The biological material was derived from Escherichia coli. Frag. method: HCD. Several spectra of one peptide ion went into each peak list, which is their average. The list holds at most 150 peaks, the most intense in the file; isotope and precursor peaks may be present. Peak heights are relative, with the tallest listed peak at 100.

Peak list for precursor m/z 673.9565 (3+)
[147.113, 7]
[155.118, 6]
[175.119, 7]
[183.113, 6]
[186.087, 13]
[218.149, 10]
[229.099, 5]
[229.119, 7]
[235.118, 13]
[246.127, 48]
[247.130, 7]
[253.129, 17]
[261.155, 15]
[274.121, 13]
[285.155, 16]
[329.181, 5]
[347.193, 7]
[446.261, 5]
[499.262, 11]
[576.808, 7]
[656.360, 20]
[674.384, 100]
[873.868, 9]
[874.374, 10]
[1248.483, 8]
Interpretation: C[+57.0215]LYC[+57.0215]HNRDTWDTHGGK
ID confidence: good, 90%
Next best: none found
Modifications: carbamidomethylation on C1 and carbamidomethylation on C4
Elemental formula: C84H122N28O27S2
Monoisotopic mass: 2018.8476 Da
Explained intensity: 32%
Bond coverage: 4 of 15
Protein match: Pyruvate formate-lyase 1-activating enzyme (pflA, P0A9N4)
Residues: 34-49
Identified fragments: 246.127 (a2); 261.155 (y3); 274.121 (b2); 499.262 (y5); 874.374 (y14 2+ isotope); 873.868 (y14 2+); 147.113 (y1); 247.130 (a2 isotope)